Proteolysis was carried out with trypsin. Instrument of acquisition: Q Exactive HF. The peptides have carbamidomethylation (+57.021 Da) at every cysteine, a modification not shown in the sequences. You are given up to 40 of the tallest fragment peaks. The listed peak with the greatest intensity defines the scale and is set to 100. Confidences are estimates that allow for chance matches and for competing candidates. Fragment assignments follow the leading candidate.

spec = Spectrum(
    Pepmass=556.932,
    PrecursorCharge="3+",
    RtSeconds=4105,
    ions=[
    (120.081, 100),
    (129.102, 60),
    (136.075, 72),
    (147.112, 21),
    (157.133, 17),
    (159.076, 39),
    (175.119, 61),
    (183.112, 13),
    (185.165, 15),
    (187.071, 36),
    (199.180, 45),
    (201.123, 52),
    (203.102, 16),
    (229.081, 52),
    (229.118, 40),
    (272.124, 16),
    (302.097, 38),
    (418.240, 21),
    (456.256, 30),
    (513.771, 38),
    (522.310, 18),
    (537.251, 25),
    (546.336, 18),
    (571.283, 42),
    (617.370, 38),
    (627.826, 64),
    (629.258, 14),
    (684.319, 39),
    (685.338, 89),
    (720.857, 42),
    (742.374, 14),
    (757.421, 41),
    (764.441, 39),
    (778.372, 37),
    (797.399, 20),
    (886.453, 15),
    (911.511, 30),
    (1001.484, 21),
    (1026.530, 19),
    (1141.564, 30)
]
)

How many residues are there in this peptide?
14 residues in total.

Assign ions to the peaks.
175.12 is y1 | 418.24 is y3 | 546.34 is y4 | 617.37 is y5 | 764.44 is y6 | 911.51 is y7 | 456.26 is y7^2+ | 1026.53 is y8 | 513.77 is y8^2+ | 1141.56 is y9 | 571.28 is y9^2+ | 627.83 is y10^2+ | 685.34 is y11^2+ | 720.86 is y12^2+ | 778.37 is y13^2+ | 229.08 is b2 | 272.12 is a3 | 159.08 is int. DA-CO | 187.07 is int. DA | 201.12 is int. DL-CO | 229.12 is int. DL | 302.10 is int. DAD | 120.08 is imm(F)

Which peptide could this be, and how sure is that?
[+42.0106]-ADADLDDFFAKKDR (secure, 99%)